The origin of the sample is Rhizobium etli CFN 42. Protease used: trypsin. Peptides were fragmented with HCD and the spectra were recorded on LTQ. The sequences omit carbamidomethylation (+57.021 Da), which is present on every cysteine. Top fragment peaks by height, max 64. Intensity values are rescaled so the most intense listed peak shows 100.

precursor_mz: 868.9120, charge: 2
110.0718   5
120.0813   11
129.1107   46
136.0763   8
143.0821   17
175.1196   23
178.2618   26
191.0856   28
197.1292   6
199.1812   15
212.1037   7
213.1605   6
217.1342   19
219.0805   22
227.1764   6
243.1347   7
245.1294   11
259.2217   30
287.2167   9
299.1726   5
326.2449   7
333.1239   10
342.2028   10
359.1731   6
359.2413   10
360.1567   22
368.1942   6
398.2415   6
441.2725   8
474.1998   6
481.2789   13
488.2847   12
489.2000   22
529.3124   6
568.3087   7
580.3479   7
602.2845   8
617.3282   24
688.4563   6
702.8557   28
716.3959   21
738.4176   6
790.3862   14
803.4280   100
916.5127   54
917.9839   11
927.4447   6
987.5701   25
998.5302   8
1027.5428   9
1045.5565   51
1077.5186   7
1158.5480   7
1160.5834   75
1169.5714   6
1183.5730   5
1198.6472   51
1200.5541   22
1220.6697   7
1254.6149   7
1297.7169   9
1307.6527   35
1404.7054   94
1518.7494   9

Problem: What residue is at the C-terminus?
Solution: Arginine (R).

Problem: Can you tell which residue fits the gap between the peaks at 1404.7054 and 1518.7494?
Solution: Measured gap 114.0440 versus residue mass 114.0429: a match to asparagine (N).

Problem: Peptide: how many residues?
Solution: The peptide is 15 residues long.

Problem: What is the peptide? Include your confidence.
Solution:
1. SMNPFDEISVEEALR 0.99

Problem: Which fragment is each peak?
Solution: 803.4280 = y7 | 1404.7054 = y12 | 1160.5834 = y10 | 916.5127 = y8 | 1045.5565 = y9 | 1307.6527 = y11 | 191.0856 = a2 | 702.8557 = y12^2+ | 617.3282 = y5 | 175.1196 = y1 | 219.0805 = b2 | 360.1567 = internal PFD | 489.2000 = internal PFDE | 716.3959 = y6 | 217.1342 = internal PF-CO | 488.2847 = y4 | 120.0813 = Imm-F | 245.1294 = internal PF | 359.2413 = y3 | 333.1239 = b3 | 1518.7494 = y13 | 1027.5428 = y9-H2O | 602.2845 = internal PFDEI | 243.1347 = internal EI | 212.1037 = internal NP | 474.1998 = internal NPFD | 359.1731 = internal NPF

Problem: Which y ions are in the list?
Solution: y1, y3, y4, y5, y6, y7, y8, y9, y10, y11, y12 and y13.

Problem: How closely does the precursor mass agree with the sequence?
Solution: The theoretical m/z is 868.9116, which gives an error of +0.4 ppm.

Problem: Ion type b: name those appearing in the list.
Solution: b2 and b3.

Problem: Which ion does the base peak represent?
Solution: m/z 803.4280 is assigned as y7, that is, the last 7 residues (SVEEALR), charge 1+.